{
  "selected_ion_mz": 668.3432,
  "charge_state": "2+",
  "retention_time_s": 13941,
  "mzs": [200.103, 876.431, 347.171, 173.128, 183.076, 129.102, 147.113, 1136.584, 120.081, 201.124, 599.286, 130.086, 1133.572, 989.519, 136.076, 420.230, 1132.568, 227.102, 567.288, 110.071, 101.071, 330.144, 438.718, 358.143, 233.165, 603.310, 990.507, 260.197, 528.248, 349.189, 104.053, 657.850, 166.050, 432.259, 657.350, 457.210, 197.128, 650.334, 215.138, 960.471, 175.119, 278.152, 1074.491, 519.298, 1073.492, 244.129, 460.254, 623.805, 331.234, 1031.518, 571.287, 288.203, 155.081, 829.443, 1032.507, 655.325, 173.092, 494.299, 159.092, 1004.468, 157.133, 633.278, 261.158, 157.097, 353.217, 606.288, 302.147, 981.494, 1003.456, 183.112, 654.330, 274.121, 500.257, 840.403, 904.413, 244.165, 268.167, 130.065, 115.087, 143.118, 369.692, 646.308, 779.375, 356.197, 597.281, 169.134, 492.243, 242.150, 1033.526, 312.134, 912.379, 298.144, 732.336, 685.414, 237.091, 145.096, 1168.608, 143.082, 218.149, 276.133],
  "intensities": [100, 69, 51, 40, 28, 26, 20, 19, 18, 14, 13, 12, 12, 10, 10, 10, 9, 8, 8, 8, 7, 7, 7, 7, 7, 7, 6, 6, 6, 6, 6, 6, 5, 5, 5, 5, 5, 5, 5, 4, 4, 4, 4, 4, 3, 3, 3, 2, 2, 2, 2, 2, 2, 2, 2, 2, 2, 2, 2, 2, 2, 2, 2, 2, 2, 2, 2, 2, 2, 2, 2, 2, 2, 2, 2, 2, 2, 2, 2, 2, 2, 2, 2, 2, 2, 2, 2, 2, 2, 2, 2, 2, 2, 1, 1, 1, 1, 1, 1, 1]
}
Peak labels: imm Q at 101.071 | imm M at 104.053 | int(AA-CO) at 115.087 | imm F at 120.081 | y1-H2O at 129.102 | y1-NH3 at 130.086 | int(AA) at 143.082 | y1 at 147.113 | b2-NH3 at 183.076 | b2 at 200.103 | int(PE) at 227.102 | int(FL-CO) at 233.165 | int(VAA) at 242.150 | int(FL) at 261.158 | int(AAM) at 274.121 | int(QF) at 276.133 | y2 at 278.152 | b3-NH3 at 330.144 | b3 at 347.171 | y3 at 349.189 | int(PEM) at 358.143 | y4 at 420.230 | a4 at 432.259 | y8^2+ at 438.718 | int(PEMV) at 457.210 | b4 at 460.254 | y5 at 519.298 | int(PEMVA) at 528.248 | int(PEMVAA) at 599.286 | y6 at 650.334 | y7 at 779.375 | y8 at 876.431 | y9 at 989.519 | y10 at 1136.584
Proposed peptide: AQFLPEMVAAMK
Match confidence: firm, 99%
Mods: none
Theoretical neutral mass: 1334.6727 Da
Error: -0.6 ppm
Explained intensity: 66%
Bond coverage: 10 of 11
Organism: Homo sapiens
Precursor neutral mass: 1334.672 Da

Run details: Biological source: Homo sapiens. Conditions of this sample: material: peripheral blood mononuclear cell nuclear extract; treatment: none (nuclear proteome); extract: nuclear extract, FASP digest; method: label-free, SAX fractionation; fraction: SAX pH 8. Precursors were fragmented using HCD.